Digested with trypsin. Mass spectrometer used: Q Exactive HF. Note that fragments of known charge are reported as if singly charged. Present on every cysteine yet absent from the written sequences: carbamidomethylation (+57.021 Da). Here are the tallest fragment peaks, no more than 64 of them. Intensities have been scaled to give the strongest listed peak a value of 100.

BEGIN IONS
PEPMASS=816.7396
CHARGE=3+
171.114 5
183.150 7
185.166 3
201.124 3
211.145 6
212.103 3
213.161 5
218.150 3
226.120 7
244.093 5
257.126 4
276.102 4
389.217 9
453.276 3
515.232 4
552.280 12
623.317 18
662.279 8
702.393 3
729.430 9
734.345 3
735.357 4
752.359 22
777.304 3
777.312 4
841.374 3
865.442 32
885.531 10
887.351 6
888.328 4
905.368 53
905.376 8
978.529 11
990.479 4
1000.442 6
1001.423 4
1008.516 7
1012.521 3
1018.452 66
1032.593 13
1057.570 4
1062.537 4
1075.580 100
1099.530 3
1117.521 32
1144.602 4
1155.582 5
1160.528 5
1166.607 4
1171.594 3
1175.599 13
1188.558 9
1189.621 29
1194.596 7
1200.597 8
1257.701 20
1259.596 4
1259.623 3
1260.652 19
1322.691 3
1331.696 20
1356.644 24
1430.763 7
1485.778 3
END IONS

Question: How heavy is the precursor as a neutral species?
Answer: 2447.197 Da; that is (m/z − 1.00728) times 3.

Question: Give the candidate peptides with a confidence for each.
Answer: M[+15.9949]QGSLEDQIVAANPLLEAYGNAK (confidence 99%)

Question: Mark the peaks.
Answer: y2 +AK (218.150) | y4 +GN (389.217) | y5 +Y (552.280) | y6 +A (623.317) | y7 +E (752.359) | y8 +L (865.442) | y9 +L (978.529) | y10 +P (1075.580) | y11 +N (1189.621) | y12 +A (1260.652) | y13 +A (1331.696) | y14 +V (1430.763) | b2 +M[+15.9949]Q (276.102) | b6 (662.279) | b7 +D (777.304) | b8 +Q (905.368) | b9 +I (1018.452) | b10 +V (1117.521) | b11 +A (1188.558) | b12 +A (1259.596) | y2-NH3 (201.124) | y7-H2O (734.345) | y10-H2O (1057.570) | b2-CH4SO (212.103) | b5-H2O (515.232) | b8-CH4SO (841.374) | b8-H2O (887.351) | b9-H2O (1000.442) | b9-NH3 (1001.423) | int(VA) (171.114) | int(PL-CO) (183.150) | int(IV-CO) (185.166) | int(PL) (211.145) | int(IV) (213.161) | int(DQ) (244.093) | int(AAN) (257.126)

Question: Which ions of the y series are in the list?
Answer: y2, y4, y5, y6, y7, y8, y9, y10, y11, y12, y13 and y14.